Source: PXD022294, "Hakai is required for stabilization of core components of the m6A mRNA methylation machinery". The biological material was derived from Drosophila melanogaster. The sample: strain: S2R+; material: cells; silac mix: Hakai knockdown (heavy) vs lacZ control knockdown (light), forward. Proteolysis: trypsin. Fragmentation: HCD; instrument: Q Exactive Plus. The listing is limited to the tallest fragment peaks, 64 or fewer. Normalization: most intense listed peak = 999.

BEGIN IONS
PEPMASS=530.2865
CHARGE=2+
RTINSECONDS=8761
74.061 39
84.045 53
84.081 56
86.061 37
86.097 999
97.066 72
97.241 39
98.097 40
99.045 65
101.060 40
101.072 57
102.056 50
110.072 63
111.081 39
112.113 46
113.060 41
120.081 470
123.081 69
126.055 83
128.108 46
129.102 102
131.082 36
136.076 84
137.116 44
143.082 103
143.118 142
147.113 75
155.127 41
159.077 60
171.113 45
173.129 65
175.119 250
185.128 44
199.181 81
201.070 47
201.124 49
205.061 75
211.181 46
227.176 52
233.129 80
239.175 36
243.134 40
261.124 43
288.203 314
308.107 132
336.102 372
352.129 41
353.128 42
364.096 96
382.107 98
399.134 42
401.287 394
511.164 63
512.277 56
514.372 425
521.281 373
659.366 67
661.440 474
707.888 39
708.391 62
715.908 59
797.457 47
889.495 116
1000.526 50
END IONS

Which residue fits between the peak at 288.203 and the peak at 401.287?
The residue mass of leucine or isoleucine (L/I) is 113.084, which matches the gap of 113.084.

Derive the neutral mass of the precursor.
1058.558 Da, which is the difference m/z − 1.00728 multiplied by 2.

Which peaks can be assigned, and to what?
y1 +R at 175.119, y2 +L at 288.203, y3 +I at 401.287, y4 +L at 514.372, y5 +F at 661.440, y6 +C[+125.0477] at 889.495, b2 +[+42.0106]-QC[+125.0477] at 399.134, b2-17 at 382.107, a1 at 143.082, precursor-18^2+ at 521.281, int. LI-28 at 199.181, int. LI at 227.176, imm. Q-17 at 84.045, imm. L/I at 86.097, imm. Q at 101.072, imm. F at 120.081

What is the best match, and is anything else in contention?
[+42.0106]-QC[+125.0477]FLILR
Estimated probability: 90%

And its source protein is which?
Aspartate--tRNA ligase, cytoplasmic (AspRS, Q9XYM1), residues 104 to 110.

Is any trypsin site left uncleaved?
None present.

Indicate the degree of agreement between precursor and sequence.
Since the calculated m/z is 530.2864, the error works out to +0.2 ppm.

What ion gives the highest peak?
m/z 86.097 is labelled imm. L/I, which refers to the immonium ion of leucine or isoleucine.